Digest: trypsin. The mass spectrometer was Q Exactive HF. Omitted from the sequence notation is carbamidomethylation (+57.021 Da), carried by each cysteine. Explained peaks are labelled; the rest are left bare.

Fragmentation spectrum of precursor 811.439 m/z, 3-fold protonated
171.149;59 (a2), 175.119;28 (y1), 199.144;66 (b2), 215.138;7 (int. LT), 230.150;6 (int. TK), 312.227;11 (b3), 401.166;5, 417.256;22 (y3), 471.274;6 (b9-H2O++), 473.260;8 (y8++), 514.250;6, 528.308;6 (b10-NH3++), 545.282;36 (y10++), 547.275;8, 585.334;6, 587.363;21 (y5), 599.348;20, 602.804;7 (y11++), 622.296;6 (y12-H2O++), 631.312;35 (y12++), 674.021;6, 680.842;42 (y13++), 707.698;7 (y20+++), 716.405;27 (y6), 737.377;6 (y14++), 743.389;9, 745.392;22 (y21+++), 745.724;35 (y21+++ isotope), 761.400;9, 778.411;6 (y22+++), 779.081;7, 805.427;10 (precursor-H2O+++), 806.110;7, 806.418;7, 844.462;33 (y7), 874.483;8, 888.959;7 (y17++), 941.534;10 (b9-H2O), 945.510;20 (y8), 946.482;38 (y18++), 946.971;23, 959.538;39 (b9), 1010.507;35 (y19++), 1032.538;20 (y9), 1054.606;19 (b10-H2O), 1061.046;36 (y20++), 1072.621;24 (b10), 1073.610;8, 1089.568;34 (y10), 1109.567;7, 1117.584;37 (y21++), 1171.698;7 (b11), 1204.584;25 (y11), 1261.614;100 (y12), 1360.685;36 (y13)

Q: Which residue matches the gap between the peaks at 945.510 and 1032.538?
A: Observed 87.028, residue mass 87.032, matched to serine (S).

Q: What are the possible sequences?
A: VVLTKDTTTIVGDGSTQEAVNKR 99%